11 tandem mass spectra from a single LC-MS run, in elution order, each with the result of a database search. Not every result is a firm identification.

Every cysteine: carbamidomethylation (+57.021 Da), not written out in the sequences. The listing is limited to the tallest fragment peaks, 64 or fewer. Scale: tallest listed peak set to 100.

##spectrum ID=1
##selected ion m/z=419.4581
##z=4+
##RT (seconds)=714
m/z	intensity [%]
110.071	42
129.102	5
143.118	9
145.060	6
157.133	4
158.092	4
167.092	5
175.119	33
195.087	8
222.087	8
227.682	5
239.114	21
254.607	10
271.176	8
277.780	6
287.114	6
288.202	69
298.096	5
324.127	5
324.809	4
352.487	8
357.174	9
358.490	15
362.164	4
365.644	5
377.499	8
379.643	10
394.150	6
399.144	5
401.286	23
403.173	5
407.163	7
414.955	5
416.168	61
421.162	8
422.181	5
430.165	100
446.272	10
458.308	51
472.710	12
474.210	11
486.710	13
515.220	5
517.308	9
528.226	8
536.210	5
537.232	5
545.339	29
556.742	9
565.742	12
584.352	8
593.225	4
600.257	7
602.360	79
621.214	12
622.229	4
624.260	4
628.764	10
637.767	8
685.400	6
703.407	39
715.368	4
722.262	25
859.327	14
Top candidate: THCHADHITGSGLLR
Estimated probability: 0.99
Elemental formula: C69H111N25O22S; Calculated mass: 1673.8056 Da; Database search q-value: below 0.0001; Cleavage: one end was not made by the enzyme; Order taken from the database: T1-H2, H4-D6
What each peak is:
imm(H): 110.07
int(GS): 145.06
y1-NH3: 158.09
y1: 175.12
b2: 239.11
y2-NH3: 271.18
b7^3: 287.11
y2: 288.20
int(HC): 298.10
int(HAD): 324.13
b8^3: 324.81
b9^3: 358.49
b10^3: 377.50
b3: 399.14
y3: 401.29
p-H2O^4: 414.96
b7-H2O^2: 421.16
b7^2: 430.17
y4: 458.31
b8^2: 486.71
b9-H2O^2: 528.23
b9^2: 537.23
y5: 545.34
b10-H2O^2: 556.74
b10^2: 565.74
y6-H2O: 584.35
b11-H2O^2: 600.26
y6: 602.36
b12-H2O^2: 628.76
b12^2: 637.77
y7-H2O: 685.40
y7: 703.41
b6: 722.26
b7: 859.33

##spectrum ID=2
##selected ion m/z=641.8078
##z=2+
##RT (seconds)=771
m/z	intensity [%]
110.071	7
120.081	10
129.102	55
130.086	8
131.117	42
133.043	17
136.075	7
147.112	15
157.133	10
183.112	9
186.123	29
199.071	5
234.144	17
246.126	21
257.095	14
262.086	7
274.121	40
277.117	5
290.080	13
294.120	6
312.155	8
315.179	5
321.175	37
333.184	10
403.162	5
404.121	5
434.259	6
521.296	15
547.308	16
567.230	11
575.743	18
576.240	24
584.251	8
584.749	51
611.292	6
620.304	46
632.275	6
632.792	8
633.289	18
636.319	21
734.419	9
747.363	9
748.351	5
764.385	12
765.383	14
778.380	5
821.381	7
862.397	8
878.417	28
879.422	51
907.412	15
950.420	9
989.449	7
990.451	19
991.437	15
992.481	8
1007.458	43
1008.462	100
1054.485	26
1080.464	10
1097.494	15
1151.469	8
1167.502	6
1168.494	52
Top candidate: GKFEDMAK[Carbamyl]ADK
Estimated probability: 0.40
What each peak is:
imm(F): 120.08
y1-H2O: 129.10
y1-NH3: 130.09
y1: 147.11
b2: 186.12
b3-H2O: 315.18
p-NH3^2: 633.29
y7: 821.38
y8: 950.42
y9-NH3: 1080.46
y9: 1097.49

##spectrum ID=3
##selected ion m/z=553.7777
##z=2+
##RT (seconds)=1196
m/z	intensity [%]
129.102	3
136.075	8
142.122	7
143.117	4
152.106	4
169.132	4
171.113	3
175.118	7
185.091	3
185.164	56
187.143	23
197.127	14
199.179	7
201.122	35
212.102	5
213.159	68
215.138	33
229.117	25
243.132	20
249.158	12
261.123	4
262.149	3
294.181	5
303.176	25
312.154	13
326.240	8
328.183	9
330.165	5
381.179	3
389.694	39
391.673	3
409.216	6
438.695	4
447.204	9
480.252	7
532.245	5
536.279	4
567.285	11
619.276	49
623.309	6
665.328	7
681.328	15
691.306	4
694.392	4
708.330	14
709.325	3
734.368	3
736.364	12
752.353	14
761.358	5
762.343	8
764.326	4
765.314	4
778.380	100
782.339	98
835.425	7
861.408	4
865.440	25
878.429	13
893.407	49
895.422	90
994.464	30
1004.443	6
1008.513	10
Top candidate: DIVAGDMSK[Carbamyl]K
Estimated probability: 0.35
What each peak is:
y1-H2O: 129.10
a2: 201.12
b2: 229.12
b3: 328.18
y7-H2O^2: 381.18
y4: 536.28
y6-NH3: 691.31
y6: 708.33
y7-H2O: 761.36
y7-NH3: 762.34
y8-NH3: 861.41
y8: 878.43

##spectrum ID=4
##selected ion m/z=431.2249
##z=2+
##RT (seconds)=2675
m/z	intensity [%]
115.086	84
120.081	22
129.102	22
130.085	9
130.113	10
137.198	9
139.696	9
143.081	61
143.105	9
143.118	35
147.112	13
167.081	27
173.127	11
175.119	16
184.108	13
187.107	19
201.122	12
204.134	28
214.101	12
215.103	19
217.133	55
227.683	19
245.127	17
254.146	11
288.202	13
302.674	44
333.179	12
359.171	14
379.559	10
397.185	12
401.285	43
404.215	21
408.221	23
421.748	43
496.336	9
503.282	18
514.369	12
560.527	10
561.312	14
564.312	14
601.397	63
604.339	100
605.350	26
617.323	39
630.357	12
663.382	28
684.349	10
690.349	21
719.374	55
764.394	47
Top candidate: PFNVAEGK
Estimated probability: 0.99
Elemental formula: C39H60N10O12; Calculated mass: 860.4392 Da; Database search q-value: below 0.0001; Cleavage: one end was not made by the enzyme; Order taken from the database: none
What each peak is:
imm(F): 120.08
y1-H2O: 129.10
y1-NH3: 130.09
y1: 147.11
y2-NH3: 187.11
y2: 204.13
a2: 217.13
b2: 245.13
y3: 333.18
b3: 359.17
y4: 404.22
y5: 503.28
y6: 617.32
y7: 764.39

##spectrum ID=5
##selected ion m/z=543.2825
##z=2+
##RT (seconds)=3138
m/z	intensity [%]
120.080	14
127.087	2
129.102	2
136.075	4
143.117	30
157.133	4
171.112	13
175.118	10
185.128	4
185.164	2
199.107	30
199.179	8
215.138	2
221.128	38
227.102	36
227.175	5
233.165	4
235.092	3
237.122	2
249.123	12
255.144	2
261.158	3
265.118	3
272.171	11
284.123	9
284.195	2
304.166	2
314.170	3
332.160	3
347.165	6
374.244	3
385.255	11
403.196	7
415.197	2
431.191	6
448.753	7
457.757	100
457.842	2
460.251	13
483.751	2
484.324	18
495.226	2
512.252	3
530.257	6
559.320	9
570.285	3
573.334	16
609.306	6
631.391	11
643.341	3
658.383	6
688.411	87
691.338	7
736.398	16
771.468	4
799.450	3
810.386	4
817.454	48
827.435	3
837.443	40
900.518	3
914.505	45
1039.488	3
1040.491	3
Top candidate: TFTYLLGDR
Estimated probability: 0.99
Elemental formula: C50H76N12O15; Calculated mass: 1084.5553 Da; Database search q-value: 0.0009; Cleavage: one end was not made by the enzyme; Order taken from the database: T1-F2, G7-D8
What each peak is:
imm(F): 120.08
imm(Y): 136.08
y1: 175.12
a2: 221.13
b2: 249.12
int(LLG): 284.20
b3-H2O: 332.16
y3: 347.17
y4: 460.25
y8-H2O^2: 483.75
b4-H2O: 495.23
y5: 573.33
y6: 736.40
y7: 837.44

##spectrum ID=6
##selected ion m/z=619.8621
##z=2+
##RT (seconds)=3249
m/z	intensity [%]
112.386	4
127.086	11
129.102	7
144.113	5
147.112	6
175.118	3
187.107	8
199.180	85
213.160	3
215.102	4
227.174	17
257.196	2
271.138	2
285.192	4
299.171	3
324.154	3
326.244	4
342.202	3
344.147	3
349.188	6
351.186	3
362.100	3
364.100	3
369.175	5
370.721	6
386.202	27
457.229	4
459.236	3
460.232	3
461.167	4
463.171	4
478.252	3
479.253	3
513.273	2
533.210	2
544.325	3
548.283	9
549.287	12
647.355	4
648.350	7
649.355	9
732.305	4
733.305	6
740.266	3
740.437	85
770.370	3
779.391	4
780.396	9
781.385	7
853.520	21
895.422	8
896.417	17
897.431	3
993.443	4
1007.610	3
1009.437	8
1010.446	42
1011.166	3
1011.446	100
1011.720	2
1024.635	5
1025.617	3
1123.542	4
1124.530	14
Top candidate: DVK[Carbamyl]LPVQLQR
Estimated probability: 0.90
Elemental formula: C54H95N17O16; Calculated mass: 1237.7143 Da; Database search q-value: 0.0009; Order taken from the database: D1-V2, P5-V6, Q7-Q9
What each peak is:
y1: 175.12
a2: 187.11
b2: 215.10
b3-NH3: 369.18
y6^2: 370.72
b3: 386.20
y4: 544.33
y6: 740.44
y7: 853.52
y8-NH3: 1007.61
y8: 1024.64

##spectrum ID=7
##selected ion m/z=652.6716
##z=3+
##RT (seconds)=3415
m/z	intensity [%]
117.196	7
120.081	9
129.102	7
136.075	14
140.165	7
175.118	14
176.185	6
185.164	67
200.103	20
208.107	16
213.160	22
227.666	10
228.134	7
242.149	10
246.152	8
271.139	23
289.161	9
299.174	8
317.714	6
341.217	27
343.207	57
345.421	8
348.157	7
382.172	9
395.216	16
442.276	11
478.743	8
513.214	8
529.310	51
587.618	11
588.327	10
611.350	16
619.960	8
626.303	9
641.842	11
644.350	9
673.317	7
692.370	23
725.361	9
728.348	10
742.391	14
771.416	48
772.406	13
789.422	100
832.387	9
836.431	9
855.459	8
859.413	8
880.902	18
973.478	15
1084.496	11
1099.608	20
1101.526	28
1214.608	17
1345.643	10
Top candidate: LVQAAQMLQSD[Dehydrated]PYSVPAR
Estimated probability: 0.50
Also possible: LVQAAQMLQS[Dehydrated]DPYSVPAR (0.40)
Positional isomers that this scan does not fully resolve.
What each peak is (top candidate):
imm(Y): 136.08
y1: 175.12
a2: 185.16
int(QA): 200.10
b2: 213.16
int(VQ): 228.13
int(LQ): 242.15
y2: 246.15
int(QAA): 271.14
b3: 341.22
y3: 343.21
int(PYS): 348.16
y7^2: 395.22
y4: 442.28
y5: 529.31
b6: 611.35
y6: 692.37
b7-NH3: 725.36
y13-H2O^2: 728.35
b7: 742.39
y7-H2O: 771.42
y7-NH3: 772.41
y7: 789.42
b8: 855.46
y9: 973.48
y10-NH3: 1084.50
y10: 1101.53
y11: 1214.61
y12: 1345.64

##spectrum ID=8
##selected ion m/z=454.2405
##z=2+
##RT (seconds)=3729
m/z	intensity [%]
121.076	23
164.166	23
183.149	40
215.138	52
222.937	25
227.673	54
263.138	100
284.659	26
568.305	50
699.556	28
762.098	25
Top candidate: LTIESTPF
Estimated probability: 0.50
What each peak is:
b2: 215.14
y2: 263.14

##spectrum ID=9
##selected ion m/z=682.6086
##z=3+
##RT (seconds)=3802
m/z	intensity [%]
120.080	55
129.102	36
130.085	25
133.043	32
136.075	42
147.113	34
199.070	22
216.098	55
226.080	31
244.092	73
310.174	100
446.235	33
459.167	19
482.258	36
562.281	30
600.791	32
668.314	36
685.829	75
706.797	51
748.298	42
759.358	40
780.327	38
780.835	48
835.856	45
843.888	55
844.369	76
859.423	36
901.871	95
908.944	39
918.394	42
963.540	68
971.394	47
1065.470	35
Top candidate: no peptide assigned

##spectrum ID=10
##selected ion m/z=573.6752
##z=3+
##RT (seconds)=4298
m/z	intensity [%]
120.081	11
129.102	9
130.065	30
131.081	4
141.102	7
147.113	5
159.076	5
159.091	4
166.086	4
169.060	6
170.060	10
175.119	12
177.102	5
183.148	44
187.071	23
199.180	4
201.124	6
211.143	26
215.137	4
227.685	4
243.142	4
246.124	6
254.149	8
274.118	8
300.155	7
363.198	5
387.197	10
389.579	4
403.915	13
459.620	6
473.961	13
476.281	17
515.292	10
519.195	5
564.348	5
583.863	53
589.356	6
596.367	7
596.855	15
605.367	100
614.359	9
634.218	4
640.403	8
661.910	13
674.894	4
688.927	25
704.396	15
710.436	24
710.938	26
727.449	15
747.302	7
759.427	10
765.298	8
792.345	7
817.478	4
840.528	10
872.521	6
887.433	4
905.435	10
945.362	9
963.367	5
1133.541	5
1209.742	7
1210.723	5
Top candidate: EGIPLPTK[Carbamyl]ILVKPDR
Estimated probability: 0.85
Elemental formula: C78H135N21O22; Calculated mass: 1718.0091 Da; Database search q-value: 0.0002; Order taken from the database: E1-G2, P6-K8, P13-D14
What each peak is:
a2: 159.08
b2-H2O: 169.06
y1: 175.12
b2: 187.07
b3: 300.16
y3: 387.20
y12^3: 473.96
y4: 515.29
y10-H2O^2: 596.37
y10-NH3^2: 596.86
y10^2: 605.37
y5: 614.36
y11^2: 661.91
y12^2: 710.44
y12^2 13C: 710.94
y6: 727.45
y7: 840.53

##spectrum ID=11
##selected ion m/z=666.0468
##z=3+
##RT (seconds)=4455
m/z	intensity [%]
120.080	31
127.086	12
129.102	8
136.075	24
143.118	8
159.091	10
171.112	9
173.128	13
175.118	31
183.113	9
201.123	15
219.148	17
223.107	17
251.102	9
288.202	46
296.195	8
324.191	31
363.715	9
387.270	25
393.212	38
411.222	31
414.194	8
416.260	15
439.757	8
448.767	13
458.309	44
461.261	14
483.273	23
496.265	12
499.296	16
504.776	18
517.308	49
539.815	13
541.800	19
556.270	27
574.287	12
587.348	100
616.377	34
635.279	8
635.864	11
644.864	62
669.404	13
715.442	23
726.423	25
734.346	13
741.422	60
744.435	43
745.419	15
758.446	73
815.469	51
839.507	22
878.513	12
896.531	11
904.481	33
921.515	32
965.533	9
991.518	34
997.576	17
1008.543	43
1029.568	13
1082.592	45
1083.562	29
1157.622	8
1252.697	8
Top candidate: RLDK[Carbamyl]LGLGADVAQVTGALR
Estimated probability: 0.85
Elemental formula: C85H150N28O27; Calculated mass: 1995.1225 Da; Order taken from the database: R1-L5, G16-A17
What each peak is:
b2-NH3^2: 127.09
y1: 175.12
y2: 288.20
b6^2: 363.72
int(DVAQ): 414.19
y4: 416.26
b8-H2O^2: 439.76
b8^2: 448.77
y5-H2O: 499.30
y5: 517.31
b10^2: 541.80
y6: 616.38
y13^2: 635.86
b5: 669.40
b6: 726.42
y7: 744.44
y8: 815.47
b7: 839.51
b8-H2O: 878.51
b8: 896.53
y10: 1029.57
b10: 1082.59
y12: 1157.62
b12: 1252.70

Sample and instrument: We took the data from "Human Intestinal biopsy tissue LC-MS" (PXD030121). Material from Homo sapiens was analysed. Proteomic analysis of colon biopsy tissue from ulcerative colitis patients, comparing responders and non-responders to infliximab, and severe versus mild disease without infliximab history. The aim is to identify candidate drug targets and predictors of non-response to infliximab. Sample details: material: colon biopsy tissue; clinical group: severe ulcerative colitis; treatment: none (no infliximab history). Proteins were proteolysed with trypsin. Instrument = Orbitrap Exploris 480; fragmentation = HCD.